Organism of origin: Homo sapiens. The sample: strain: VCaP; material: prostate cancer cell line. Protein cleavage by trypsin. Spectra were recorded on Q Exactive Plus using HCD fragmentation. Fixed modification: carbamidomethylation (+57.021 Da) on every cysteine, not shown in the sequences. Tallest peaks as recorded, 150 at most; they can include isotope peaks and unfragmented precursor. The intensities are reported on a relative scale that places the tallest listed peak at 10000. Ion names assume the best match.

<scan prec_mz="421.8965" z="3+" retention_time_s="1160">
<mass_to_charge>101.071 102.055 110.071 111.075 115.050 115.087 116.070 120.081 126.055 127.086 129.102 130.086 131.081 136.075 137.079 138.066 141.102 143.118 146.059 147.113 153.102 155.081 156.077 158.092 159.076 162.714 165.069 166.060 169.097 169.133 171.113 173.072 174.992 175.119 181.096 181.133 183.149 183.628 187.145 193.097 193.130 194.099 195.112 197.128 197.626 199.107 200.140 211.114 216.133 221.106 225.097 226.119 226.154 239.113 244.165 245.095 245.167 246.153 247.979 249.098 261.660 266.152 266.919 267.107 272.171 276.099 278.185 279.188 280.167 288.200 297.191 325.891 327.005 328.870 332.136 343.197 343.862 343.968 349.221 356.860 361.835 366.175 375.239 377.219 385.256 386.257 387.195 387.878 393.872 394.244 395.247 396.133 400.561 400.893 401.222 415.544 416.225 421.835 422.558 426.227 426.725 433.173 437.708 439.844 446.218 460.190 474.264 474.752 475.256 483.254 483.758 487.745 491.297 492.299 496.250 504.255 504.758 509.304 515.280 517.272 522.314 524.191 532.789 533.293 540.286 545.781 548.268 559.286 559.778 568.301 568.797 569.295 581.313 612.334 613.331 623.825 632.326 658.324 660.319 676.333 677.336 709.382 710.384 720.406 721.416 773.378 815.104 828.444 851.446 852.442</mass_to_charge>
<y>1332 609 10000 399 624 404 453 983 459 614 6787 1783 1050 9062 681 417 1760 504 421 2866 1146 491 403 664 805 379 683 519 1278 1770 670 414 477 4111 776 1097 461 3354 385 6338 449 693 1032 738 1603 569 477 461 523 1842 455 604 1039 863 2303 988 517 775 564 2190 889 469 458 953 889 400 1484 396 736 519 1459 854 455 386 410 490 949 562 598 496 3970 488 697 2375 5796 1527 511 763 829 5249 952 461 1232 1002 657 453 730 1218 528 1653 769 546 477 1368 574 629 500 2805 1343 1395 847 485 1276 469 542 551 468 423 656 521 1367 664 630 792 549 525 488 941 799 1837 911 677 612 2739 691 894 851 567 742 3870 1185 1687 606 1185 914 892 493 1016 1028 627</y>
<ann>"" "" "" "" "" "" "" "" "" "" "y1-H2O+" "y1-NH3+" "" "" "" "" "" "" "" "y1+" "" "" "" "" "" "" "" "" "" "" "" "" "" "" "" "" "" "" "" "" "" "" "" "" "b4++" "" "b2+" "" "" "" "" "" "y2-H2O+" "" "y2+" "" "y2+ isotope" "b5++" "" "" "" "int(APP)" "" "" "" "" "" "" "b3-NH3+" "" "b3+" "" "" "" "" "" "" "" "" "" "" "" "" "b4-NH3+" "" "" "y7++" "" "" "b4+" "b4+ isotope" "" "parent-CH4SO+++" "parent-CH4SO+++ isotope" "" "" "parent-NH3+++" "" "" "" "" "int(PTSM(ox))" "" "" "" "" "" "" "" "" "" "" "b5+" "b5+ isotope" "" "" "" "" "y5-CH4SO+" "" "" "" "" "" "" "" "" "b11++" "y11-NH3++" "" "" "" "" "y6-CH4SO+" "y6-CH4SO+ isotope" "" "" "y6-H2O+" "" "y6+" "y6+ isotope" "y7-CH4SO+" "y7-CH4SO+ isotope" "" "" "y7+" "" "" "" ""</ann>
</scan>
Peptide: KAPPPPPTSM(ox)PK
Conf.: firm, 99%
Modified residues: oxidation on M10
Theoretical neutral mass: 1262.6693 Da
Matched intensity: 28%
Bond coverage: 7 of 11
Protein match: Protein transport protein Sec16A (SEC16A, O15027)
Location: 2151-2162
Species: Homo sapiens
Residues whose order the peaks leave open: K1-A2, P7-M10